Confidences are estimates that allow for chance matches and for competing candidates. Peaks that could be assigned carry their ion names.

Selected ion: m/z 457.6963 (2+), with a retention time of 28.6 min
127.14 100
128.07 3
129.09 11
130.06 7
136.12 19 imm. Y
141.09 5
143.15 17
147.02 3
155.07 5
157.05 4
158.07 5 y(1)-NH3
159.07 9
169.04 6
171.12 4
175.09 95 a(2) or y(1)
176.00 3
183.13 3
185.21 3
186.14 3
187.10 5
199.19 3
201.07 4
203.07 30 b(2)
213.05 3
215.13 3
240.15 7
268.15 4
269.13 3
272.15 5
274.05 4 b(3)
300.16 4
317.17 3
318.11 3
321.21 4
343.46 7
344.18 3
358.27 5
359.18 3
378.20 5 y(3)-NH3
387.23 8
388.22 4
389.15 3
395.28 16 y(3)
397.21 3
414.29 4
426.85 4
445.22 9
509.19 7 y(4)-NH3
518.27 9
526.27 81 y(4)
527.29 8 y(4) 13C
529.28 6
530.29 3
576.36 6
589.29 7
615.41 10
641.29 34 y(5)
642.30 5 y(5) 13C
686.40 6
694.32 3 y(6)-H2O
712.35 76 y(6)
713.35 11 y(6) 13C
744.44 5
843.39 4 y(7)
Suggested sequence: AMADMGYR (99%)
PTMs: none
Molecular formula: C37H59N11O12S2
Error: -0.6 ppm
Matched intensity: 54%
Measured neutral mass: 913.378 Da

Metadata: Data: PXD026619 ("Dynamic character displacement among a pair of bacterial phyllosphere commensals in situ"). Species in the dataset: Rhizobium sp. Leaf68 and Sphingomonas sp. Leaf257. Proteins were subjected to digestion with trypsin. Fragmentation by HCD; spectra measured on Orbitrap Fusion. Fragment masses are of low resolution, good to about 0.5 m/z.